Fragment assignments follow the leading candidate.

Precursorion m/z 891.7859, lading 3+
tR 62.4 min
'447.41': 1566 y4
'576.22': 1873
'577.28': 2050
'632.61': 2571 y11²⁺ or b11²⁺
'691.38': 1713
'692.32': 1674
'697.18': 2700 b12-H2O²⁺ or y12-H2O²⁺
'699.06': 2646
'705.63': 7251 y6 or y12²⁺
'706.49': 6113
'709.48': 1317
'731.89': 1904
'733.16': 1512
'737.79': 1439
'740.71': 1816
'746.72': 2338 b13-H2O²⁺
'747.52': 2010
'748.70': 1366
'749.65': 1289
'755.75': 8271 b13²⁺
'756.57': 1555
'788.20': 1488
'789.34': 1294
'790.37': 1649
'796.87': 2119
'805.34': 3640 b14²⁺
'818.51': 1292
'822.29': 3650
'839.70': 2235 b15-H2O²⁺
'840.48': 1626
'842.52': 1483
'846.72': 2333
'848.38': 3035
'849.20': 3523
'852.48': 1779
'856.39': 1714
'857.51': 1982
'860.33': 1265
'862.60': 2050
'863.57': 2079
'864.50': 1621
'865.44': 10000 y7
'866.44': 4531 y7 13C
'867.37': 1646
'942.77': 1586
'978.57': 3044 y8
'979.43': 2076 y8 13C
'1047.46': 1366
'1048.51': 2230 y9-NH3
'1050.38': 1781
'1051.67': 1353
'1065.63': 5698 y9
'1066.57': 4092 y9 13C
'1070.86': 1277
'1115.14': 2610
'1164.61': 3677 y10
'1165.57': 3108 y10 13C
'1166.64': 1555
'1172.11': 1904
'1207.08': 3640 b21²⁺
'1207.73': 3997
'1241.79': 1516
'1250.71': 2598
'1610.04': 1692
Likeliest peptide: ISQLLITHNDQFVVSLC(+57.02)EENASR [fairly confident, 90%]
Modified residues: carbamidomethylation on C17
Molecular formula: C114H185N33O39S
Theoretical neutral mass: 2672.3228 Da
Residues whose order the peaks leave open: I1-V13, C17-E19, N20-A21, S22-R23

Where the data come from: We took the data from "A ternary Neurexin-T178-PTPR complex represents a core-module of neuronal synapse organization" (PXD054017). Organisms in this study: Mus musculus and Rattus norvegicus. Conditions of this sample: material: brain membrane fraction; treatment: affinity purification with anti-CAC1E; method: Orbitrap Elite, CID top10. Protease: trypsin. Tandem mass spectra were obtained by CID. Low-resolution MS/MS; allow 0.5 m/z on fragment masses.